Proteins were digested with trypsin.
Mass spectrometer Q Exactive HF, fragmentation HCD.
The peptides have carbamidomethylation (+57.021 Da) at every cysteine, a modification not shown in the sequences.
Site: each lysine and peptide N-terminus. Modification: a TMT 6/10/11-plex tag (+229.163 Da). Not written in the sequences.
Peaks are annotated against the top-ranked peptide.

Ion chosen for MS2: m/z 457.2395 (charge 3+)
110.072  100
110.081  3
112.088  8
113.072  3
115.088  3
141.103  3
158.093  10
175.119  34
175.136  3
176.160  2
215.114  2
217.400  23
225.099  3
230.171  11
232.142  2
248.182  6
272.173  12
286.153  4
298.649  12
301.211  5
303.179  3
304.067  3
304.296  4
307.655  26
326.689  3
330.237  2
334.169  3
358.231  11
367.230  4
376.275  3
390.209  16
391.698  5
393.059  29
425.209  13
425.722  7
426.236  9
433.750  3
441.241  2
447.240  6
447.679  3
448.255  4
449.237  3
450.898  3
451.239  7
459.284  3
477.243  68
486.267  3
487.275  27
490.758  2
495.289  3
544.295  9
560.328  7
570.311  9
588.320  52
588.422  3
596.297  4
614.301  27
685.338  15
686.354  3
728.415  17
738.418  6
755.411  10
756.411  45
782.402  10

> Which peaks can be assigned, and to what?
110.07 (imm H) | 112.09 (imm R-NH3) | 158.09 (y1-NH3) | 175.12 (y1) | 215.11 (y2-NH3) | 225.10 (int. HS) | 230.17 (tag ion) | 232.14 (y2) | 286.15 (y3-NH3) | 298.65 (y6-H2O++) | 301.21 (b1) | 303.18 (y3) | 307.66 (y6++) | 330.24 (a2) | 334.17 (y7-H2O++) | 358.23 (b2) | 390.21 (y4) | 391.70 (y8++) | 447.24 (b7++) | 451.24 (precursor-H2O+++) | 459.28 (a3) | 477.24 (y5) | 487.28 (b3) | 490.76 (b8++) | 560.33 (a4) | 570.31 (b4-H2O) | 588.32 (b4) | 596.30 (y6-H2O) | 614.30 (y6) | 685.34 (y7) | 728.42 (a6) | 756.41 (b6) | 782.40 (y8)

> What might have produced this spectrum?
AGETPAHSSAGR
ID confidence: near certain, 99%
Competing matches: none close

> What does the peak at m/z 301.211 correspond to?
That's b1 at m/z 301.211, in other words the first residue (A), charge 1+.

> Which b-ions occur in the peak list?
b1, b2, b3, b4, b6, b7 and b8.